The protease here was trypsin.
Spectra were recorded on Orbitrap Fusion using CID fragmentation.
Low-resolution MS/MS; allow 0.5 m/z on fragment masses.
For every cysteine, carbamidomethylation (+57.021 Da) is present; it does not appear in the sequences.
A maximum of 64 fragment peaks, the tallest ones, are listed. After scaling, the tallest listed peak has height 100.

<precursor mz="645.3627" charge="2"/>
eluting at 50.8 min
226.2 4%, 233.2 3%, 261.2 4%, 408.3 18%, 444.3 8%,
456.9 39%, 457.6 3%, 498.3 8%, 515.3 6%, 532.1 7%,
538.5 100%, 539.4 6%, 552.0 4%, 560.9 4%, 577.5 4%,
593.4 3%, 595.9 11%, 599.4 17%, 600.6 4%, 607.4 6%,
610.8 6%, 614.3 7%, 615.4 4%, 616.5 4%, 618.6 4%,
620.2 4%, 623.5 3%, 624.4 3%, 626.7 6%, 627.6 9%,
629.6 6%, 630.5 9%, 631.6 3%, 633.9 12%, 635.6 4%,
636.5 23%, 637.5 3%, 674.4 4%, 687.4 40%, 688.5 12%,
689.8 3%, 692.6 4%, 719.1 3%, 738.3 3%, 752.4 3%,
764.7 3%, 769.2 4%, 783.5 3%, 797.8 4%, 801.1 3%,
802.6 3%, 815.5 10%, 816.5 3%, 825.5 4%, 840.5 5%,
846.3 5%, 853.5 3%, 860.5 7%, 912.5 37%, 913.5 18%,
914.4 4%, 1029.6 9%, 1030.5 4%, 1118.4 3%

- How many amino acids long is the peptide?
  It contains 11 residues.

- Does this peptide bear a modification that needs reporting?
  None to report.

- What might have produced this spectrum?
  VDYPKGWGLVR (almost certain, 99%)

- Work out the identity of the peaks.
  538.5 (y9++), 687.4 (y6), 456.9 (y8++), 912.5 (y8), 636.5 (precursor-H2O++), 913.5 (y8 isotope), 408.3 (y7++), 688.5 (y6 isotope), 595.9 (y10++), 815.5 (y7), 630.5 (y5), 444.3 (y4), 631.6 (y5 isotope), 816.5 (y7 isotope)

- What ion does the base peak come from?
  You are looking at y9++ at m/z 538.5, which corresponds to the last 9 residues (YPKGWGLVR), charge 2+.

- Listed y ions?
  y4, y5, y6, y7, y8, y9 and y10.

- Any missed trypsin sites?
  Yes: after K5 (1 in all).

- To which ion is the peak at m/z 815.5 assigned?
  m/z 815.5 is due to y7, that is, the last 7 residues (KGWGLVR), charge 1+.